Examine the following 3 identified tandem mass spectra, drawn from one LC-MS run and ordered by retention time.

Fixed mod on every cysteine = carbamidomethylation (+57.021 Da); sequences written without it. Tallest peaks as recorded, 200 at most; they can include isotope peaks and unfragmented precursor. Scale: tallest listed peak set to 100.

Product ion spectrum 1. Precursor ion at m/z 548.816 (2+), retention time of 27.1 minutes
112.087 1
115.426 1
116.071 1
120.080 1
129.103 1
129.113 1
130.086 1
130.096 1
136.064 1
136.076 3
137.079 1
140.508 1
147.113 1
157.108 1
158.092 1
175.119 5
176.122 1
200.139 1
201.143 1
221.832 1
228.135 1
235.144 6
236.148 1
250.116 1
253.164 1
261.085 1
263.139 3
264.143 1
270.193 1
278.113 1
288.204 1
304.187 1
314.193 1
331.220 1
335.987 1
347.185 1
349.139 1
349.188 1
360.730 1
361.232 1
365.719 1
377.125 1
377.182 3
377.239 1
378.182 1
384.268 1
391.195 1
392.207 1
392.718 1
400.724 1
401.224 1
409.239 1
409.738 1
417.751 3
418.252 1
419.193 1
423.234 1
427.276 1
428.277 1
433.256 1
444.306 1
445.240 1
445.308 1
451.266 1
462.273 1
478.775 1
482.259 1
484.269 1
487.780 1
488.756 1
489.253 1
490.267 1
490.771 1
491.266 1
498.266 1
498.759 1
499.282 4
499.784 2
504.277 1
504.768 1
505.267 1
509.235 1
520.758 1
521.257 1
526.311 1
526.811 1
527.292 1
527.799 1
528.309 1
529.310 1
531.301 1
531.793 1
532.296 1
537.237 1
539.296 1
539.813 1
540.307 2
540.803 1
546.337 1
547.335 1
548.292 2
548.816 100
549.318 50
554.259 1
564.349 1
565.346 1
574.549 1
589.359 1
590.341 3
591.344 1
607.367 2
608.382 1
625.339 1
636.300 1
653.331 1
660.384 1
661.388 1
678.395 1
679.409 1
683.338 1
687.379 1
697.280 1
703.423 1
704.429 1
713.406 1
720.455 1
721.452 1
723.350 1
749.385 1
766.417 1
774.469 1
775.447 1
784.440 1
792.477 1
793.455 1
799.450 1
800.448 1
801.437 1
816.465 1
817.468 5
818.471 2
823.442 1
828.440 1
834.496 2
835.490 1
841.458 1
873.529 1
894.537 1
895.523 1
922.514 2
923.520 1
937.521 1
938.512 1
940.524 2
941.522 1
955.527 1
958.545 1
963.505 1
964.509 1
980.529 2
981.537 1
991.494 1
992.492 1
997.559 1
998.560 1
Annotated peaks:
112.087 → immonium R-NH3
129.113 → immonium R
136.076 → immonium Y
137.079 → immonium Y M+1
157.108 → y1-H2O
158.092 → y1-NH3
175.119 → y1
176.122 → y1 M+1
200.139 → int NI-CO
201.143 → int NI-CO M+1
228.135 → int NI
235.144 → a2
236.148 → a2 M+1
250.116 → int YN-CO
263.139 → b2
264.143 → b2 M+1
270.193 → int IR
278.113 → int YN
304.187 → y4++
314.193 → y2-NH3
331.220 → y2
349.188 → a3
360.730 → y5++
361.232 → y5++ M+1
377.182 → b3
378.182 → b3 M+1
391.195 → int YNI
409.239 → y6-NH3++
409.738 → y6-NH3++ M+1
417.751 → y6++
418.252 → y6++ M+1
427.276 → y3-NH3
428.277 → y3-NH3 M+1
433.256 → int YIR
444.306 → y3
445.308 → y3 M+1
462.273 → a4
490.267 → b4
491.266 → b4 M+1
499.282 → y7++
499.784 → y7++ M+1
539.813 → precursor-H2O++
540.307 → precursor-NH3++
540.803 → precursor-NH3++ M+1
546.337 → int IYIR
548.816 → precursor++
549.318 → precursor++ M+1
554.259 → int YNIY
589.359 → y4-H2O
590.341 → y4-NH3
591.344 → y4-NH3 M+1
607.367 → y4
636.300 → b5-NH3
653.331 → b5
703.423 → y5-NH3
704.429 → y5-NH3 M+1
720.455 → y5
721.452 → y5 M+1
749.385 → b6-NH3
766.417 → b6
817.468 → y6-NH3
818.471 → y6-NH3 M+1
834.496 → y6
922.514 → b7
923.520 → b7 M+1
980.529 → y7-NH3
981.537 → y7-NH3 M+1
997.559 → y7
998.560 → y7 M+1
Match: VYNIYIRR, 99%
Modifications: none

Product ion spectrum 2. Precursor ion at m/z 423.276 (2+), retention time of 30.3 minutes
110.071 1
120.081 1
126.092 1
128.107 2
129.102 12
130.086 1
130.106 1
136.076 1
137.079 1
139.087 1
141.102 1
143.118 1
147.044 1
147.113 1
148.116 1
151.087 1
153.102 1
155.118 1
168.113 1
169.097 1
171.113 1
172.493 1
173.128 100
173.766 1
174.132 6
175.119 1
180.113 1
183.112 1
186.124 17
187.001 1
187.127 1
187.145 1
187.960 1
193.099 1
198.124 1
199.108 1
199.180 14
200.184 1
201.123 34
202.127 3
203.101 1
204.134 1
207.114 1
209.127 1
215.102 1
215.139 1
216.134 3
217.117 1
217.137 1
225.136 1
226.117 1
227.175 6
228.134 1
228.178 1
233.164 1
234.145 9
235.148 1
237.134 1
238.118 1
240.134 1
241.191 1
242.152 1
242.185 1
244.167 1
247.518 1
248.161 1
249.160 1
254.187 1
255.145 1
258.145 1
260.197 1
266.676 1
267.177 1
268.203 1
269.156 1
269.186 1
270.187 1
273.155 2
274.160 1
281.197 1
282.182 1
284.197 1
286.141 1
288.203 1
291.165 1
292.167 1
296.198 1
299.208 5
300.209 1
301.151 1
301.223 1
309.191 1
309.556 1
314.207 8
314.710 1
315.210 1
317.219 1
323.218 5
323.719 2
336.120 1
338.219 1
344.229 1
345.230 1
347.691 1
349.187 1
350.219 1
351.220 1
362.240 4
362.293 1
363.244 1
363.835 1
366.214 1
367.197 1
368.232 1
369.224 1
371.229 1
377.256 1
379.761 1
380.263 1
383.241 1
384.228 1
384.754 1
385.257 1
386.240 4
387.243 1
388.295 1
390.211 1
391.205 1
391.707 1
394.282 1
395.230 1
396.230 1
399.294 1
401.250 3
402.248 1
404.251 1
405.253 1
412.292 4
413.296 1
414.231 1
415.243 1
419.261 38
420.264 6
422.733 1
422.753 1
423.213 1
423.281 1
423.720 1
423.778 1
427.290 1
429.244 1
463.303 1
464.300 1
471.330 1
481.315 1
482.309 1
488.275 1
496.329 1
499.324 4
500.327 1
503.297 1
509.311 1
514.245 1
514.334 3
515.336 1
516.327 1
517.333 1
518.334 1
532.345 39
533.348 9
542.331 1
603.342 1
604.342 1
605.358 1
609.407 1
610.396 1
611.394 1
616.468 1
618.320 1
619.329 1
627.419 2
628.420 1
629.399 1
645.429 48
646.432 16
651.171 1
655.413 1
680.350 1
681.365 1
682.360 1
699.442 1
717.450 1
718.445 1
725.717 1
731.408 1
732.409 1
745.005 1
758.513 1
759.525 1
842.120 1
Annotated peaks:
129.102 → y1-H2O
130.086 → y1-NH3
130.106 → y1-H2O M+1
143.118 → int IG-CO
147.113 → y1
148.116 → y1 M+1
171.113 → int IG
173.128 → a2
174.132 → a2 M+1
183.112 → b2-H2O
186.124 → int GK
187.127 → int GK M+1
199.180 → int II-CO
200.184 → int II-CO M+1
201.123 → b2
202.127 → b2 M+1
216.134 → y2-H2O
217.117 → y2-NH3
217.137 → y2-H2O M+1
227.175 → int II
228.178 → int II M+1
234.145 → y2
235.148 → y2 M+1
255.145 → int GKS-H2O
266.676 → y5++
267.177 → y5++ M+1
273.155 → int GKS
274.160 → int GKS M+1
284.197 → int IIG
296.198 → b3-H2O
299.208 → int IGK
300.209 → int IGK M+1
314.207 → b3
315.210 → b3 M+1
323.218 → y6++
323.719 → y6++ M+1
344.229 → y3-H2O
345.230 → y3-H2O M+1
362.240 → y3
363.244 → y3 M+1
379.761 → y7++
380.263 → y7++ M+1
386.240 → int IGKS
387.243 → int IGKS M+1
399.294 → a4
401.250 → y4-H2O
412.292 → int IIGK
413.296 → int IIGK M+1
419.261 → y4
420.264 → y4 M+1
427.290 → b4
514.334 → y5-H2O
515.336 → y5-H2O M+1
532.345 → y5
533.348 → y5 M+1
627.419 → y6-H2O
628.420 → y6-H2O M+1
645.429 → y6
646.432 → y6 M+1
699.442 → b7
758.513 → y7
Match: SIIIGKSK, 99%
Modifications: none

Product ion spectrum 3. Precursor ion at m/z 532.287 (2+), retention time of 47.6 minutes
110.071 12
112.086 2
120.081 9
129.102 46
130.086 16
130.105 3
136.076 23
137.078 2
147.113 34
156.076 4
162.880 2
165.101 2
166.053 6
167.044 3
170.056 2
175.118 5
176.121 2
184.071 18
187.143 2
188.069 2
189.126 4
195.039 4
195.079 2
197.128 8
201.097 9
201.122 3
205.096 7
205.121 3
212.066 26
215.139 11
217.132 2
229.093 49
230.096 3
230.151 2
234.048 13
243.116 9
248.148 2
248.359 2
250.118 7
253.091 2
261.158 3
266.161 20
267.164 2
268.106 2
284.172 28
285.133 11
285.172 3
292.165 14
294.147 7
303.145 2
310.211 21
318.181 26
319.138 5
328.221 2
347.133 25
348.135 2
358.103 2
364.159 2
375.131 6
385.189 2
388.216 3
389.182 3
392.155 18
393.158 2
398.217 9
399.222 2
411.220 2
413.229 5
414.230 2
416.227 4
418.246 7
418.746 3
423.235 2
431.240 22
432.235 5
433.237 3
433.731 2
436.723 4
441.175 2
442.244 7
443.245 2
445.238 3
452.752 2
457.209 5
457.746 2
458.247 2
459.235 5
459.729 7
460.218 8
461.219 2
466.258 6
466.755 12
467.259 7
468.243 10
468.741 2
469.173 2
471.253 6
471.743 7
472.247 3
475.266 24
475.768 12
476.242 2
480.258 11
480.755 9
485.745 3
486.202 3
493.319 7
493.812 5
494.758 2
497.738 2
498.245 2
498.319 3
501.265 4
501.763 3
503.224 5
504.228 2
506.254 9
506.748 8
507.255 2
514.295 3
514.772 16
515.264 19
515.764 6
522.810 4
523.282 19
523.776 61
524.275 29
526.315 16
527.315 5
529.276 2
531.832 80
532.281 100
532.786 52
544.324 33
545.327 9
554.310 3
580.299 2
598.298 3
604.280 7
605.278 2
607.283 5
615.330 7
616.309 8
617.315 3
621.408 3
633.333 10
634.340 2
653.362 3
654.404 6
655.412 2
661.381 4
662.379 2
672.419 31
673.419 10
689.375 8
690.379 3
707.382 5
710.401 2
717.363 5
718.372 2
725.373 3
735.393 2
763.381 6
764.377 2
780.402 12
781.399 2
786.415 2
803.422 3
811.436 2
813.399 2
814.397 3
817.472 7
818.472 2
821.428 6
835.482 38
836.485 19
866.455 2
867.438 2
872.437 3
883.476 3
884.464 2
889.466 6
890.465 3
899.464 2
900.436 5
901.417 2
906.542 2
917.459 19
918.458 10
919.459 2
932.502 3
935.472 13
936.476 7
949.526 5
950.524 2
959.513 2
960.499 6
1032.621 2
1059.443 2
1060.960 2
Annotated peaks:
110.071 → immonium H
120.081 → immonium F
129.102 → y1-H2O
130.086 → y1-NH3
130.105 → y1-H2O M+1
136.076 → immonium Y
137.078 → immonium Y M+1
147.113 → y1
201.097 → a2
212.066 → b2-NH3
229.093 → b2
230.096 → b2 M+1
261.158 → int LF
266.161 → y2-H2O
267.164 → y2-H2O M+1
284.172 → y2
285.133 → int FH
285.172 → y2 M+1
292.165 → int YK
364.159 → a3
375.131 → b3-NH3
392.155 → b3
393.158 → b3 M+1
398.217 → int LFH
399.222 → int LFH M+1
413.229 → y3-H2O
414.230 → y3-H2O M+1
418.246 → y6++
418.746 → y6++ M+1
431.240 → y3
459.235 → b7++
466.755 → y7-NH3++
467.259 → y7-NH3++ M+1
475.266 → y7++
475.768 → y7++ M+1
503.224 → b4-NH3
504.228 → b4-NH3 M+1
523.282 → precursor-H2O++
523.776 → precursor-NH3++
524.275 → precursor-NH3++ M+1
526.315 → y4-H2O
527.315 → y4-H2O M+1
544.324 → y4
545.327 → y4 M+1
615.330 → b5-H2O
616.309 → b5-NH3
617.315 → b5-NH3 M+1
633.333 → b5
634.340 → b5 M+1
672.419 → y5
673.419 → y5 M+1
763.381 → b6-NH3
780.402 → b6
781.399 → b6 M+1
835.482 → y6
836.485 → y6 M+1
889.466 → a7
890.465 → a7 M+1
900.436 → b7-NH3
917.459 → b7
918.458 → b7 M+1
919.459 → b7 M+2
932.502 → y7-NH3
949.526 → y7
950.524 → y7 M+1
Match: NNYKLFHK, 99%
Modifications: none

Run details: Sample details: run type: standard. The spectra were recorded with HCD fragmentation. Sample: chemically synthesised peptides.